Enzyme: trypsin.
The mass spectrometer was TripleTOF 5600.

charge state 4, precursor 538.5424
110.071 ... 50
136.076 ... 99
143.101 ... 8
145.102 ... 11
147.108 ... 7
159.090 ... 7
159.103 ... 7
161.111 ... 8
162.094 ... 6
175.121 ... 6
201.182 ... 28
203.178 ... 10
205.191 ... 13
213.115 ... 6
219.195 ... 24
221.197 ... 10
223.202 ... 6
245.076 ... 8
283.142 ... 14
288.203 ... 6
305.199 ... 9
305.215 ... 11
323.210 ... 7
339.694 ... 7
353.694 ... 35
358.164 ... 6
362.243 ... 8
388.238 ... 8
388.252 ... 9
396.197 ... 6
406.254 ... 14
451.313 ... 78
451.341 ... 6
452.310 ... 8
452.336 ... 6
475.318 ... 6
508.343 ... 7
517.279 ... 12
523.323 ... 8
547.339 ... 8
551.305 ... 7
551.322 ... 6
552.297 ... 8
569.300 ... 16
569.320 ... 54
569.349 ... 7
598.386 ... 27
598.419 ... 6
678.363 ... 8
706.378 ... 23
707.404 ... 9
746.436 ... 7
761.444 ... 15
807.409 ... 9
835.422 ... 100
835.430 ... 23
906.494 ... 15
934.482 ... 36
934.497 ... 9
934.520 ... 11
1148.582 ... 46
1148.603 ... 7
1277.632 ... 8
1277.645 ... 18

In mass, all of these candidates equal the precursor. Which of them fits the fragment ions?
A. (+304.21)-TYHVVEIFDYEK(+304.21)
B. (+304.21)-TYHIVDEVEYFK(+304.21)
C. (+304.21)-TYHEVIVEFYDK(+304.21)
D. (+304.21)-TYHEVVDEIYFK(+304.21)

Candidate D. For the b and y ions, the match counts are 6 for A, 8 for B, 7 for C and 12 for D.

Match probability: 99%
Fragment assignments: 835.422: b4, 136.076: imm Y, 451.313: y1, 569.320: b2, 110.071: imm H, 1148.582: b7, 353.694: b3^2, 598.386: y2, 706.378: b3, 761.444: y3, 906.494: a5, 406.254: b1, 517.279: b6^2, 934.497: b5, 245.076: DE internal, 1277.632: b8, 551.305: b2-18